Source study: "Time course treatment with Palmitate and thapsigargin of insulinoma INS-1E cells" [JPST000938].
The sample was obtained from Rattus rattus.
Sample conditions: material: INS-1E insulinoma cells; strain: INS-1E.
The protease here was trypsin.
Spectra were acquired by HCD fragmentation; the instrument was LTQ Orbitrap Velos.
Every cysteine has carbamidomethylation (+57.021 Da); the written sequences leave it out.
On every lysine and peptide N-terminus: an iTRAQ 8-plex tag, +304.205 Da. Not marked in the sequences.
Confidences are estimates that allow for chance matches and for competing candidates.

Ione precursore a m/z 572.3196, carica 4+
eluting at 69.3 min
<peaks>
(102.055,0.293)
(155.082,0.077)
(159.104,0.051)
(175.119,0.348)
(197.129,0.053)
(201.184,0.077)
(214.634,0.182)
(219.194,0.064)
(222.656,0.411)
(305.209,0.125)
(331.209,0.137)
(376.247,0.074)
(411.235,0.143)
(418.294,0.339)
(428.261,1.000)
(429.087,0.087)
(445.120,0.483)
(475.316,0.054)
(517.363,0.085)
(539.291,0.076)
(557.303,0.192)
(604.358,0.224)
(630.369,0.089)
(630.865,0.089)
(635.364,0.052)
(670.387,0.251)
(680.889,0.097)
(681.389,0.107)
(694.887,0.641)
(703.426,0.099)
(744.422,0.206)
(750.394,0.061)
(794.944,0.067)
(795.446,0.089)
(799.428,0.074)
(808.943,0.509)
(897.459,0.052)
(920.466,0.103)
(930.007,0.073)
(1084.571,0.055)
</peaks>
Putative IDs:
- LVNEERTLEVEIEPGVR | 0.99
Modified residues: only the fixed ones
Elemental formula: C92[13C]7H168N27[15N]O33
Calculated mass: 2285.2534 Da
Cleavages seen: 10 of 16
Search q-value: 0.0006
From protein: DnaJ homolog subfamily B member 11 (Dnajb11, Q6TUG0)
Order not shown by the fragments: N3-L8, G15-V16
Ions assigned:
* 102.055 = Imm-E
* 155.082 = internal-PG
* 175.119 = y1
* 214.634 = y4 2+
* 305.209 = whole tag
* 331.209 = y3
* 411.235 = y4-NH3
* 418.294 = b1
* 428.261 = y4
* 517.363 = b2
* 539.291 = y5-H2O
* 557.303 = y5
* 630.369 = b8 2+
* 630.865 = b8 2+ 13C
* 670.387 = y6
* 694.887 = b9 2+
* 744.422 = b10 2+
* 799.428 = y7
* 808.943 = b11 2+
* 930.007 = b13 2+